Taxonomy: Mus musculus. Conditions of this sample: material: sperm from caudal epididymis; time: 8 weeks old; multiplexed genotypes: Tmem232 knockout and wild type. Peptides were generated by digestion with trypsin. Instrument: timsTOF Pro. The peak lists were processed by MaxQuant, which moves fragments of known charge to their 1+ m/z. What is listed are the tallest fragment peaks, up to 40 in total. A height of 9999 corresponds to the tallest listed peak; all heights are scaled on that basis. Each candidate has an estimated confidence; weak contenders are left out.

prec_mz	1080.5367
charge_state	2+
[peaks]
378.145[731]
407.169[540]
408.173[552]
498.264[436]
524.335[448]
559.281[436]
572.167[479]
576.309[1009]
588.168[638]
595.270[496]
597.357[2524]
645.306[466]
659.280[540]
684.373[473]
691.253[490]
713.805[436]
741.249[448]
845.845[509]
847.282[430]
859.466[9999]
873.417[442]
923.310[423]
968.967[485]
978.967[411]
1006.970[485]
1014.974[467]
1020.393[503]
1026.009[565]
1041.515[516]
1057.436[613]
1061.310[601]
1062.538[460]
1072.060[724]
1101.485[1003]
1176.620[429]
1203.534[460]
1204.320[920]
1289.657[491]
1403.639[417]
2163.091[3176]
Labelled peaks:
y8	859.466
b6	597.357
y5	576.309
b10	1101.485
y19-H2O++	1014.974
y5-NH3	559.281
Plausible peptides:
1. LLAEGIC(cam)DNDTVPSVSSINR: low, 60%
2. anything else: low, 40%
Precursor neutral mass: 2159.059 Da